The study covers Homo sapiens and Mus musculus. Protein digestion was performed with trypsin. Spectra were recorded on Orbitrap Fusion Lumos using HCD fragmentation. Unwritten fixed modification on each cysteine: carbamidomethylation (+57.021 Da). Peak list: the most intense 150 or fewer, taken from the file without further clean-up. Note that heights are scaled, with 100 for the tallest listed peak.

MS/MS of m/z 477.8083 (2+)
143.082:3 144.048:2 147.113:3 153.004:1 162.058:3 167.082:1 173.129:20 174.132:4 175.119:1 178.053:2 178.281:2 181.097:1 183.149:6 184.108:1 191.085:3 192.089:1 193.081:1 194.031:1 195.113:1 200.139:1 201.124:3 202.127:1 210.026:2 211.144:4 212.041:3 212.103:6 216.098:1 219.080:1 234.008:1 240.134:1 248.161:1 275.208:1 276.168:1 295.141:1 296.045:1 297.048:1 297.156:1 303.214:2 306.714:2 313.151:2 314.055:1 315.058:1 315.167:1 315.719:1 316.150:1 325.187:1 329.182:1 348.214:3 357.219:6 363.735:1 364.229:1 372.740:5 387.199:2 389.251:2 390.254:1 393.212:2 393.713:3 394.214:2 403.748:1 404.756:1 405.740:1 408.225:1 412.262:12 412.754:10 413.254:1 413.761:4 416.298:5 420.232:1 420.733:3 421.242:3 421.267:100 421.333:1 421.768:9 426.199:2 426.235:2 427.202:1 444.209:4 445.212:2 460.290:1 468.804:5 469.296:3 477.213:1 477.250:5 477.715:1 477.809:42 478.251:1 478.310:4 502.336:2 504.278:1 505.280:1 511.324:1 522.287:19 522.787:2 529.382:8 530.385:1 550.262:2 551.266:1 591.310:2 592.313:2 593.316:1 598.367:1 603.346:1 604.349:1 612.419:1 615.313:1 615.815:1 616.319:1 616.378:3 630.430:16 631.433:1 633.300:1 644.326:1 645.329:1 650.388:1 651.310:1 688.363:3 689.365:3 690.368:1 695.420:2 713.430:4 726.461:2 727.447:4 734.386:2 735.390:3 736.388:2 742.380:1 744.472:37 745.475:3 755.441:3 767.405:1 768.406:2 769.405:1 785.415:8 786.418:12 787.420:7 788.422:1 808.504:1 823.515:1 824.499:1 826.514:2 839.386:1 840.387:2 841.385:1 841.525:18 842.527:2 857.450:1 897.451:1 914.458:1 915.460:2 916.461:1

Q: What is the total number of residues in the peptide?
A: Number of residues: 8.

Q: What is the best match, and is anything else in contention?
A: LPNTLLRK
P(correct): 0.99
Alternatives: none found

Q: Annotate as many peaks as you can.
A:
147.113 y1
183.149 a2
184.108 int PN-28
211.144 b2
212.103 int PN
216.098 int NT
295.141 int PNT-18
303.214 y2
306.714 y5-18^2
313.151 int PNT
315.719 y5^2
325.187 b3
329.182 int NTL
363.735 y6-18^2
364.229 y6-17^2
372.740 y6^2
404.756 b7^2
408.225 b4-18
412.262 y7-18^2
412.754 y7-17^2
413.254 y7-17^2 M+1
416.298 y3
421.267 y7^2
421.768 y7^2 M+1
426.235 b4
468.804 parent-18^2
469.296 parent-17^2
477.809 parent^2
478.310 parent^2 M+1
522.287 b5-17
529.382 y4
530.385 y4 M+1
612.419 y5-18
630.430 y5
631.433 y5 M+1
695.420 int PNTLLR
726.461 y6-18
727.447 y6-17
744.472 y6
745.475 y6 M+1
808.504 b7
823.515 y7-18
824.499 y7-17
841.525 y7
842.527 y7 M+1
Another precursor seems to contribute: SLDAKEPPSDLTR (3+), giving y1 175.119, b2 201.124, y2 276.168, b3 316.150, y3 389.251, y4 504.278, y5 591.310, b6 644.326, y6 688.363, y7 785.415, y8 914.458